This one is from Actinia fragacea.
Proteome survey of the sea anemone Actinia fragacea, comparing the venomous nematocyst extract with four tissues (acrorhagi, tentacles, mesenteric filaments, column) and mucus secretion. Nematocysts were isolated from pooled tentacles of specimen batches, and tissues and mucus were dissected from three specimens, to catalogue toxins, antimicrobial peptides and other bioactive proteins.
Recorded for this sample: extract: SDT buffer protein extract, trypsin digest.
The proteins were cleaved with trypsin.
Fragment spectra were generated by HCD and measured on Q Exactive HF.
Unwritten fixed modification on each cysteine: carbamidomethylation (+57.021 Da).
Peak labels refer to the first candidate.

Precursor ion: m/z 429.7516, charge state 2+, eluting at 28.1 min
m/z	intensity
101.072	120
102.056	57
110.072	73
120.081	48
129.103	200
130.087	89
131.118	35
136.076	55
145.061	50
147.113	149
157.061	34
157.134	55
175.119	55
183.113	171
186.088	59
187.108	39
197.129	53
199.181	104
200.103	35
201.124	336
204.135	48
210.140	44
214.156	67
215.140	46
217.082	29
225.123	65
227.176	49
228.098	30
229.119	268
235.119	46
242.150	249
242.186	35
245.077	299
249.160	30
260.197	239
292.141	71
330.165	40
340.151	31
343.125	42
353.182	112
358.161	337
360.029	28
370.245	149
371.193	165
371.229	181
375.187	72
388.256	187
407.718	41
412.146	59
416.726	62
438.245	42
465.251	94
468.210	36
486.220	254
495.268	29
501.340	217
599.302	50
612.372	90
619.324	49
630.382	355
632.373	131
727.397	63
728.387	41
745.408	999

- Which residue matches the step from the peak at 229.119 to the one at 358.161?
  A gap of 129.042 fits glutamate (E), residue mass 129.043.

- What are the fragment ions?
  147.113  y1+ +K
260.197  y2+ +I
388.256  y3+ +Q
501.340  y4+ +I
630.382  y5+ +E
745.408  y6+ +D
229.119  b2+ +ID
358.161  b3+ +E
599.302  b5+ +IQ
129.103  y1-H2O+
130.087  y1-NH3+
242.186  y2-H2O+
370.245  y3-H2O+
371.229  y3-NH3+
612.372  y5-H2O+
727.397  y6-H2O+
728.387  y6-NH3+
340.151  b3-H2O+
201.124  a2+
330.165  a3+
214.156  internal IQ-CO
217.082  internal DE-CO
242.150  internal IQ
245.077  internal DE
353.182  internal EIQ-H2O
371.193  internal EIQ
486.220  internal DEIQ
101.072  imm Q
102.056  imm E

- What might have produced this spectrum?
  IDEIQIK
Est. probability: 0.99

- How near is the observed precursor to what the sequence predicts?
  A theoretical m/z of 429.7502 puts the error at +3.3 ppm.